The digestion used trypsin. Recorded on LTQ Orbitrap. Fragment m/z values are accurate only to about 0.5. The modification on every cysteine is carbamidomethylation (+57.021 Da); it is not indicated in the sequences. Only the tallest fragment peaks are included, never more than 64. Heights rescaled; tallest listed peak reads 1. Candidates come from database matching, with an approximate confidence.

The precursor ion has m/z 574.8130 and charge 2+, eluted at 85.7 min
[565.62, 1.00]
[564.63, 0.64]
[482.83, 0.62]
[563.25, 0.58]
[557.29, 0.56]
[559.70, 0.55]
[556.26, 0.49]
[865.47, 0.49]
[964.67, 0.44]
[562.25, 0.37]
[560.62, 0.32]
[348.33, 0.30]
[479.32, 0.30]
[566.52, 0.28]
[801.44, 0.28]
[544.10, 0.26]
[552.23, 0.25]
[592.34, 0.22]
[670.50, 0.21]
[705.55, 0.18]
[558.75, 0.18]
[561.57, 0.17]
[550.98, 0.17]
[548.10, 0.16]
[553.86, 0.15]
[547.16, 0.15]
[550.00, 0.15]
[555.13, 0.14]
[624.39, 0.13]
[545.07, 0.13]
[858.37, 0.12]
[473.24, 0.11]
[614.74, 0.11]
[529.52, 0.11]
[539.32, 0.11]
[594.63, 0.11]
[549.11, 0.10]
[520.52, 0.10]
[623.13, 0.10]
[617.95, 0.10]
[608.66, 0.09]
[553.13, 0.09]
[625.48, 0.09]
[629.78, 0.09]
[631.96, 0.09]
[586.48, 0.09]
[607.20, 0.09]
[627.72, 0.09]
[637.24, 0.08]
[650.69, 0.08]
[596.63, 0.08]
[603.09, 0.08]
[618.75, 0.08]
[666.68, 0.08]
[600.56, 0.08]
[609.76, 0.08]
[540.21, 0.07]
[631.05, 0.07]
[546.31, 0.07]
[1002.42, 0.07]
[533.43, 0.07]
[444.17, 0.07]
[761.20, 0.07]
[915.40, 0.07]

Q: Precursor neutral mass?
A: 1147.611 Da, i.e. (m/z − 1.00728) × 2.

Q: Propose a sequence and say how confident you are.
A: AIVCLLMGGSK
Est. probability: 99%
Other candidates: n/a

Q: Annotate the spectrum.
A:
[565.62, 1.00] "precursor-18^2"
[564.63, 0.64] "none"
[482.83, 0.62] "y9^2"
[563.25, 0.58] "none"
[557.29, 0.56] "b5"
[559.70, 0.55] "none"
[556.26, 0.49] "none"
[865.47, 0.49] "y8"
[964.67, 0.44] "y9"
[562.25, 0.37] "none"
[560.62, 0.32] "none"
[348.33, 0.30] "y4"
[479.32, 0.30] "y5"
[566.52, 0.28] "none"
[801.44, 0.28] "b7"
[544.10, 0.26] "none"
[552.23, 0.25] "none"
[592.34, 0.22] "y6"
[670.50, 0.21] "b6"
[705.55, 0.18] "y7"
[558.75, 0.18] "none"
[561.57, 0.17] "none"
[550.98, 0.17] "none"
[548.10, 0.16] "none"
[553.86, 0.15] "none"
[547.16, 0.15] "none"
[550.00, 0.15] "none"
[555.13, 0.14] "none"
[624.39, 0.13] "none"
[545.07, 0.13] "none"
[858.37, 0.12] "b8"
[473.24, 0.11] "none"
[614.74, 0.11] "none"
[529.52, 0.11] "none"
[539.32, 0.11] "b5-18 or y10^2"
[594.63, 0.11] "none"
[549.11, 0.10] "none"
[520.52, 0.10] "none"
[623.13, 0.10] "none"
[617.95, 0.10] "none"
[608.66, 0.09] "none"
[553.13, 0.09] "none"
[625.48, 0.09] "none"
[629.78, 0.09] "none"
[631.96, 0.09] "none"
[586.48, 0.09] "none"
[607.20, 0.09] "none"
[627.72, 0.09] "none"
[637.24, 0.08] "none"
[650.69, 0.08] "none"
[596.63, 0.08] "none"
[603.09, 0.08] "none"
[618.75, 0.08] "none"
[666.68, 0.08] "none"
[600.56, 0.08] "none"
[609.76, 0.08] "none"
[540.21, 0.07] "none"
[631.05, 0.07] "none"
[546.31, 0.07] "none"
[1002.42, 0.07] "b10"
[533.43, 0.07] "none"
[444.17, 0.07] "b4"
[761.20, 0.07] "none"
[915.40, 0.07] "b9"

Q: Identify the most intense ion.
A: The ion observed at m/z 565.62 is precursor-18^2. It represents the whole peptide after loss of water.